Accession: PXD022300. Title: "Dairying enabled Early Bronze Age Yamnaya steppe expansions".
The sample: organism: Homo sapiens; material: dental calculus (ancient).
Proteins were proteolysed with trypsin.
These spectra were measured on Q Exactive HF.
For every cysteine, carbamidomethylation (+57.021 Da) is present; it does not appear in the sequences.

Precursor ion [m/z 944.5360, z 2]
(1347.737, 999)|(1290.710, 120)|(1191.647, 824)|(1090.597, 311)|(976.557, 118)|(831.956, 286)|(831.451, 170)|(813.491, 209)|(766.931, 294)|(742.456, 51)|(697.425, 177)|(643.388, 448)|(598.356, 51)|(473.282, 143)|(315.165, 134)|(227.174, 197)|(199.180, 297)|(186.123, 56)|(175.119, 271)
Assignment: IIEGKGVTNYAVGLAVQR (near certain)
PTMs: none
Chemical formula: C84H142N24O25
Error: -0.2 ppm
Backbone bonds with an ion: 12 of 17
Neutral mass: 1887.057 Da
Fragment ions: y1 +R (175.119), y4 +AVQ (473.282), y6 +GL (643.388), y7 +V (742.456), y8 +A (813.491), y9 +Y (976.557), y10 +N (1090.597), y11 +T (1191.647), y12 +V (1290.710), y13 +G (1347.737), y15++ +GK (766.931), y16++ +E (831.451), b2 +II (227.174), b6 (598.356), b7 +V (697.425), a2 (199.180), internal-GK (186.123), internal-EGK (315.165), y16++ isotope (831.956)